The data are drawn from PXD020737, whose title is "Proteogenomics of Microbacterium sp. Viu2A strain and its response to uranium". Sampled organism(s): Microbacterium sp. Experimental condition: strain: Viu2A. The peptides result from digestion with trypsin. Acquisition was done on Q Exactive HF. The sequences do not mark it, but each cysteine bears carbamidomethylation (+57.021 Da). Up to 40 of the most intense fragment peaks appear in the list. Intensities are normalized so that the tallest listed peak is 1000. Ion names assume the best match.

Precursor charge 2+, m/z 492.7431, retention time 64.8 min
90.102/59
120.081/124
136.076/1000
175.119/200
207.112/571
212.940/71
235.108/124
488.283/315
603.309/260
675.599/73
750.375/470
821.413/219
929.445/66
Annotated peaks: 120.081 is imm F, 136.076 is imm Y, 175.119 is y1, 207.112 is a2, 235.108 is b2, 488.283 is y4, 603.309 is y5, 750.375 is y6, 821.413 is y7
Top hit: YAFDLAER (confidence 0.99)
PTMs: none
Molecular formula: C45H65N11O14
Error: +0.4 ppm
Matched intensity: 92%
Precursor neutral mass: 983.472 Da
Residues whose order the peaks leave open: L5-E7